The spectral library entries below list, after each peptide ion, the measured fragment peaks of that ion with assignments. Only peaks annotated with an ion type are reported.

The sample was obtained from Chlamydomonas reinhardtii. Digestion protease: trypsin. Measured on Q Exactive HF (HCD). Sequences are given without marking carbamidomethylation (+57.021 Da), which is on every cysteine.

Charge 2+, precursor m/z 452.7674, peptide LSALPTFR
791.441 = 385 y7
704.409 = 483 y6
633.377 = 144 y5
520.288 = 999 y4
503.261 = 185 y4-NH3
502.277 = 66 y4-H2O
423.232 = 53 y3
322.186 = 136 y2
305.160 = 57 y2-NH3
272.160 = 144 b3
260.647 = 183 y4^2
254.150 = 644 b3-H2O
201.124 = 186 b2
183.113 = 429 b2-H2O
175.119 = 271 y1
173.128 = 305 a2
158.093 = 49 y1-NH3
120.081 = 905 Imm-F
Assignment confidence: confident, 99%

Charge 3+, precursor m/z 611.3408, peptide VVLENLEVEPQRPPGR
817.437 = 758 y14^2
760.894 = 346 y13^2
752.381 = 152 y13-NH3^2
696.874 = 408 y12^2 13C
696.371 = 354 y12^2
639.353 = 245 y11^2
582.810 = 314 y10^2
518.286 = 255 y9^2
426.246 = 235 y4
404.233 = 275 y7^2
357.176 = 153 LEN internal
199.144 = 657 b2
175.119 = 172 y1
171.149 = 999 a2
101.071 = 151 Imm-Q
Assignment confidence: confident, 99%